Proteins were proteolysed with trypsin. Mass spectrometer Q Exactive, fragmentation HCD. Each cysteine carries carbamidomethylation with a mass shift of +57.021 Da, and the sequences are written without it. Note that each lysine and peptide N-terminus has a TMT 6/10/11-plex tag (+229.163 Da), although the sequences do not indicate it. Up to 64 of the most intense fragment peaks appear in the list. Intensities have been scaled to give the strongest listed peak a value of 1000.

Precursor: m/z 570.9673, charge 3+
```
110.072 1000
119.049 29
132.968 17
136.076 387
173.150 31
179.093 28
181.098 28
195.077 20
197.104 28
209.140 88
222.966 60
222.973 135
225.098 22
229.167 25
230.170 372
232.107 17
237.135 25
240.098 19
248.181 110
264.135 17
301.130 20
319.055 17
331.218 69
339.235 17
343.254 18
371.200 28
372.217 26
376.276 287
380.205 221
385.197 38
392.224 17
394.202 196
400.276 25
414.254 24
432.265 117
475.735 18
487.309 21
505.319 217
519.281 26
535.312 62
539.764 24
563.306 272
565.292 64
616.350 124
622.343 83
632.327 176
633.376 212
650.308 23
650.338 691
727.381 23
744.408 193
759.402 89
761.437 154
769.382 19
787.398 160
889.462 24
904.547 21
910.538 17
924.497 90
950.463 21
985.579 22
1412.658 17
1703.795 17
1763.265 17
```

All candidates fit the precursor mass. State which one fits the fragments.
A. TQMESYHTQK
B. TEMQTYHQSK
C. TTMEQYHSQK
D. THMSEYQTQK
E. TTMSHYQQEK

Chosen: E (TTMSHYQQEK). The b and y ion matches total 2 for A, 2 for B, 4 for C, 2 for D and 14 for E.

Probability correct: 0.99
Assignments: {"y1 +K": 376.276, "y2 +E": 505.319, "y3 +Q": 633.376, "y4 +Q": 761.437, "y5 +Y": 924.497, "b1 +T": 331.218, "b2 +T": 432.265, "b3 +M": 563.306, "b4 +S": 650.338, "b5 +H": 787.398, "b5++": 394.202, "b6 +Y": 950.463, "b6++": 475.735, "b7++ +Q": 539.764, "y2-H2O": 487.309, "y3-NH3": 616.350, "y4-NH3": 744.408, "y4-H2O++": 372.217, "b2-H2O": 414.254, "b4-H2O": 632.327, "b5-H2O": 769.382, "b5-H2O++": 385.197, "a3": 535.312, "a4": 622.343, "a5": 759.402, "precursor-NH3+++": 565.292, "internal-SH-CO": 197.104, "internal-SH": 225.098, "internal-HY": 301.130, "imm. H": 110.072, "imm. Y": 136.076, "cleaved tag": 230.170}